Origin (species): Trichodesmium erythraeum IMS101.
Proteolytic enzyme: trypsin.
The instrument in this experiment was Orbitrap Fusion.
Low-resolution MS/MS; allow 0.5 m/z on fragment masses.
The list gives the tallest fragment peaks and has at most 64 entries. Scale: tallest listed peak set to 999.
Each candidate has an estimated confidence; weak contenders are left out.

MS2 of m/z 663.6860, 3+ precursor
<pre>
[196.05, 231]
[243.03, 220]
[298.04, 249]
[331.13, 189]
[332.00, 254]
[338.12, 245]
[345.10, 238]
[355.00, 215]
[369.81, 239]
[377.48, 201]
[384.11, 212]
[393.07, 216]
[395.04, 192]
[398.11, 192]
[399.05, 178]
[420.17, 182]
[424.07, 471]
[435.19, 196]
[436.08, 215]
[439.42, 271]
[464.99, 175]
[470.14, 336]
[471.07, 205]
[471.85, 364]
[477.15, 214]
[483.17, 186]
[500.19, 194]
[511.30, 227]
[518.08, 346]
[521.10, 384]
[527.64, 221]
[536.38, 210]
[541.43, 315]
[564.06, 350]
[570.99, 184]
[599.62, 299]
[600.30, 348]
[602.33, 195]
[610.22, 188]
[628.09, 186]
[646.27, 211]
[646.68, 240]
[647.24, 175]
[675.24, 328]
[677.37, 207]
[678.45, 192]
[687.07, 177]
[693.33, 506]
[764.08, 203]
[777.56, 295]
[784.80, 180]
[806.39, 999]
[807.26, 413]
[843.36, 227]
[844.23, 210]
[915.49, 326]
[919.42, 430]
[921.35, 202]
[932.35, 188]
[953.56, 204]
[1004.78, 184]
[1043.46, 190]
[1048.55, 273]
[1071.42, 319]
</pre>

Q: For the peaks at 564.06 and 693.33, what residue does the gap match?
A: The gap amounts to 129.27; the matching residue is glutamate (E) at residue mass 129.04.

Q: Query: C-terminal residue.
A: R, arginine.

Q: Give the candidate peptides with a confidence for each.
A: SRTENSPVAQILEEFLR
Probability correct: 0.99
Alternative assignments: none

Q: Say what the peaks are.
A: 435.19 (y3) | 564.06 (y4) | 693.33 (y5) | 806.39 (y6) | 919.42 (y7) | 345.10 (b3) | 675.24 (b6) | 338.12 (b6(2+)) | 436.08 (b8(2+)) | 471.85 (b9(2+)) | 807.26 (y6+i)

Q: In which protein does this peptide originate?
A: Peptidase M16-like (Tery_2773, Q110W8), residues 265 to 281.